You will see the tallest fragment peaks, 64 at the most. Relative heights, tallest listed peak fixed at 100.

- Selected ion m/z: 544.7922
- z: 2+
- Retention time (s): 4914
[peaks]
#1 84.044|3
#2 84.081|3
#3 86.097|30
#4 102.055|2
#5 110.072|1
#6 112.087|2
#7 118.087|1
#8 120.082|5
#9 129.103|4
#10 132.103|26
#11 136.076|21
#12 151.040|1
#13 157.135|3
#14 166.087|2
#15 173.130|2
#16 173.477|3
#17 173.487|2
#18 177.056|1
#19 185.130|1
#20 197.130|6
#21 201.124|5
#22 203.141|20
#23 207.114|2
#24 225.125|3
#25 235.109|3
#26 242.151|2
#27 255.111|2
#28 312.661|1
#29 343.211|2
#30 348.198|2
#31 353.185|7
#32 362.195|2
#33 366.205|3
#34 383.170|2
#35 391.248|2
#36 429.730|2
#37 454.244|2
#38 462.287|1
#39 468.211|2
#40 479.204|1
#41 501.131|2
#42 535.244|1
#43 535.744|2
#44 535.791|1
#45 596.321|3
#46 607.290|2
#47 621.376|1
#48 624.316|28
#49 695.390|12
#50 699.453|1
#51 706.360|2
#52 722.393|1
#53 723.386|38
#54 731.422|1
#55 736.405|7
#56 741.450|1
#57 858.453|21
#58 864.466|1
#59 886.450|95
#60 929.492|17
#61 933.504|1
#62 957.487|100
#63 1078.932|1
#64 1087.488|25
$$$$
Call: (pyro)-QLQDRVYAL
P(correct): 99%
Modified residues: cyclisation to pyroglutamate on the N-terminus; Monoisotopic mass: 1087.5662 Da; Explained intensity: 85%; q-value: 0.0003; Species: Homo sapiens
Peak annotations:
y1	132.103
y2	203.141
y3	366.205
y5	621.376
y6	736.405
y7	864.466
b2	225.125
b3	353.185
b4	468.211
b5	624.316
b5(2+)	312.661
b6	723.386
b6(2+)	362.195
b7	886.450
b8	957.487
y2-H2O	185.130
y3-H2O	348.198
b2-H2O	207.114
b5-NH3	607.290
b6-NH3	706.360
a1	84.044
a2	197.130
a5	596.321
a6	695.390
a7	858.453
a8	929.492
p-H2O(2+)	535.791
internal YA	235.109
internal LQ	242.151
immonium L/I	86.097
immonium R-NH3	112.087
immonium Y	136.076

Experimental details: The biological source of the sample is Homo sapiens. Sample details: run type: fraction series; strain: SK-N-MC expressing HLA-A*02:01; material: cells; health: Ewing sarcoma; treatment: untreated; extract: HLA class I peptides (bb7.2 immunoprecipitation); fraction: 10. A protease was not used on the sample before the peptides were measured. Which instrument? Orbitrap Fusion.